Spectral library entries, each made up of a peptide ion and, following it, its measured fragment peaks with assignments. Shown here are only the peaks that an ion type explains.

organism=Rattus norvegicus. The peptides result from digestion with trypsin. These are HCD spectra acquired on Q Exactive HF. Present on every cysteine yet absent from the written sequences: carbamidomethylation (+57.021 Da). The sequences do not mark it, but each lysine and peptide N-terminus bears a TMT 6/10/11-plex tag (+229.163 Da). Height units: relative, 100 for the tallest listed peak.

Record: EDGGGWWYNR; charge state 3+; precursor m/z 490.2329
136.076	33	immonium Y
159.092	100	immonium W
175.119	21	y1
218.101	10	y3-17(2+)
230.170	53	whole tag
359.211	13	b1
452.225	28	y3
588.274	27	b4
638.305	27	y4
645.306	34	b5
Estimated confidence: 0.99

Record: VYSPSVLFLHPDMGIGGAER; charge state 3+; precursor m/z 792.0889
110.072	71	immonium H
120.081	27	immonium F
175.119	19	y1
213.087	4	int PD
223.155	4	int LH-28
230.171	8	whole tag
251.150	4	int LH
301.244	3	a1
329.239	6	b1
492.303	5	b2
501.737	4	y10(2+)
570.266	10	y11(2+)
579.336	10	b3
659.351	5	y7
686.900	6	b10(2+)
745.408	8	b5-18
763.421	11	b5
790.390	25	y8
834.493	3	a6
862.489	32	b6
905.412	8	y9
975.574	29	b7
1002.469	100	y10
1122.645	24	b8
1139.527	18	y11
1235.727	24	b9
1252.605	6	y12
1399.684	3	y13
Estimated confidence: 0.99

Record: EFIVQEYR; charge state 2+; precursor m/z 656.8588
101.072	46	immonium Q
120.081	53	immonium F
136.076	29	immonium Y
175.119	84	y1
230.171	100	whole tag
338.183	71	y2
359.213	26	b1
619.367	35	b3
718.437	26	b4
975.538	35	b6
Estimated confidence: 0.98

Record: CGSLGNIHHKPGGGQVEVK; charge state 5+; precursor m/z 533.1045
101.072	11	immonium Q
102.056	22	immonium E
110.072	24	immonium H
230.171	26	whole tag
376.276	100	y1
397.184	9	int PGGGQ
475.345	81	y2
521.623	17	b10(3+)
586.377	18	y3-18
603.306	8	b9(2+)
604.389	34	y3
610.999	16	b14(3+)
653.686	76	b15(3+)
686.710	21	b16(3+)
729.725	15	b17(3+)
781.937	14	b10(2+)
818.400	10	b6
931.490	8	b7
Estimated confidence: 0.99

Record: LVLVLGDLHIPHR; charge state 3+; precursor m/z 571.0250
110.072	85	immonium H
175.119	34	y1
183.150	27	int IP-28
211.144	21	int IP
223.156	11	int LH-28
230.171	23	whole tag
251.150	19	int LH
286.141	8	int LGD
330.191	12	y5(2+)
343.255	11	b1
386.733	7	y6(2+)
392.205	7	y3-17
409.231	100	y3
442.324	23	b2
522.316	34	y4
555.408	44	b3
595.380	16	b9(2+)
654.477	46	b4
659.374	23	y5
767.561	8	b5
772.463	9	y6
939.609	47	b7
944.507	14	y8
1052.695	23	b8
1057.593	7	y9
Estimated confidence: 0.99